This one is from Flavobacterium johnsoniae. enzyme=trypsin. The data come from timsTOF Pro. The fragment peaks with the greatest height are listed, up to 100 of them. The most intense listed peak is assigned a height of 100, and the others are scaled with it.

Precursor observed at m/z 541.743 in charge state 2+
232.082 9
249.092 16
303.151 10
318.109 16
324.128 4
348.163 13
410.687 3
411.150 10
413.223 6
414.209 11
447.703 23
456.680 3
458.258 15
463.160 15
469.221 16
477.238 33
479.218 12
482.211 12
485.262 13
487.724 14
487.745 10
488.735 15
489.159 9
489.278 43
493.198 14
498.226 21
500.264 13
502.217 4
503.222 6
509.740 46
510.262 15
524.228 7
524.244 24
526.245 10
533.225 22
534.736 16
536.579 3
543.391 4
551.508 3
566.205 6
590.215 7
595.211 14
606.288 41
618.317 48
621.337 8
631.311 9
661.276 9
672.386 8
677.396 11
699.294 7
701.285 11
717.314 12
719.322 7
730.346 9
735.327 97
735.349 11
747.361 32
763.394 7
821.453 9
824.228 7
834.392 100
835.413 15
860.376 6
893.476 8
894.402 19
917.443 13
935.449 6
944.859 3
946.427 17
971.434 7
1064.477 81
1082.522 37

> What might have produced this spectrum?
M(ox)TVEETSNR
Posterior probability: 99%

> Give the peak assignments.
  834.392 y7
  735.327 y6
  606.288 y5
  477.238 y4
  533.225 parent-NH3^2+
  249.092 b2
  348.163 b3
  917.443 y8-H2O
  717.314 y6-H2O
  935.449 y8

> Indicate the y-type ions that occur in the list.
y4, y5, y6, y7 and y8.

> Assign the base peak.
The peak at m/z 834.392 is y7: the last 7 residues (VEETSNR), charge 1+.